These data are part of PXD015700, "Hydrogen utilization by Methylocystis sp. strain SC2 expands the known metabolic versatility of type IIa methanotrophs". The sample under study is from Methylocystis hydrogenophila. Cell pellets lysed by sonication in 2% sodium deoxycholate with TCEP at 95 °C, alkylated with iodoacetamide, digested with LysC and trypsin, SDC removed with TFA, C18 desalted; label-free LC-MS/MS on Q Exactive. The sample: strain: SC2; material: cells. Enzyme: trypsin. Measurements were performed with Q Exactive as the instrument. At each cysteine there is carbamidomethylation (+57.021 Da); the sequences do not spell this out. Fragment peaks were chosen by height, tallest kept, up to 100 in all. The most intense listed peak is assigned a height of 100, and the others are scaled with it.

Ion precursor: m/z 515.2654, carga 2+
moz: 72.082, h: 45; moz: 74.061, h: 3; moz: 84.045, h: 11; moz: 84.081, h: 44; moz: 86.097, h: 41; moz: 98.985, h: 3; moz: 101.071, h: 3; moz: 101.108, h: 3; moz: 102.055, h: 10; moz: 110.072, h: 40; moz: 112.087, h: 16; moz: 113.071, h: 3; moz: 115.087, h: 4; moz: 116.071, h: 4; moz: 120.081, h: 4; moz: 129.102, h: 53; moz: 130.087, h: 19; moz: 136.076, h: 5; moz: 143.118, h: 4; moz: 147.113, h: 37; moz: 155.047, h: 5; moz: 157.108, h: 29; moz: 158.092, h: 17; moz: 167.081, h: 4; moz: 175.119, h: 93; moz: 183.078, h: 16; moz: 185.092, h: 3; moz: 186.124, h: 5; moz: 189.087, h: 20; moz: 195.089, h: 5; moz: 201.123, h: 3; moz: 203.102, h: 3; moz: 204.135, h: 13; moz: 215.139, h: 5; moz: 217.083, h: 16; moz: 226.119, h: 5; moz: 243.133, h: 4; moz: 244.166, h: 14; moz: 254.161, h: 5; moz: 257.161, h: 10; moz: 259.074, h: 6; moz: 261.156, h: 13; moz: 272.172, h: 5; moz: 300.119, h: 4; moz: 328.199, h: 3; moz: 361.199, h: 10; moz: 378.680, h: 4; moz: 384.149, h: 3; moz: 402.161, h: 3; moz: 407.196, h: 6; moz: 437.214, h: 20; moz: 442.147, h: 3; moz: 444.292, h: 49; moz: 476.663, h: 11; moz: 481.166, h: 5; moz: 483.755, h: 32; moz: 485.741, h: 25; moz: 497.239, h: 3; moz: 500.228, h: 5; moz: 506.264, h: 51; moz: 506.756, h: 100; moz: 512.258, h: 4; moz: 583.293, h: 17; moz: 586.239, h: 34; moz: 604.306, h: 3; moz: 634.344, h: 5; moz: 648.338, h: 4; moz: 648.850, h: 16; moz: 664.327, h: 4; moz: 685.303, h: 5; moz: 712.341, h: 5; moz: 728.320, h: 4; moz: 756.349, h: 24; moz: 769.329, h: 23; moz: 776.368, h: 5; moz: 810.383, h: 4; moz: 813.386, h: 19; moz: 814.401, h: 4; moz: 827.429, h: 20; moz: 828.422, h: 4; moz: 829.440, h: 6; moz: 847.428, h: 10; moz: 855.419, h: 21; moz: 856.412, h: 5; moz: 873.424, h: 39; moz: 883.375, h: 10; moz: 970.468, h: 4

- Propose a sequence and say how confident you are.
  - RPGCDVAVR, probability 99%

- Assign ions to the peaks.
  imm. V: 72.082
imm. R-NH3: 112.087
y1-H2O: 157.108
y1-NH3: 158.092
y1: 175.119
b2: 254.161
y2-NH3: 257.161
y3-NH3: 328.199
b7++: 378.680
y8++: 437.214
y4: 444.292
prec-H2O++: 506.264
prec-NH3++: 506.756
b5: 586.239
b6: 685.303
b7: 756.349
y7: 776.368
b8: 855.419
y8-NH3: 856.412
y8: 873.424

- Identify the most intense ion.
  You are looking at prec-NH3++ at m/z 506.756, which corresponds to the whole peptide after loss of ammonia.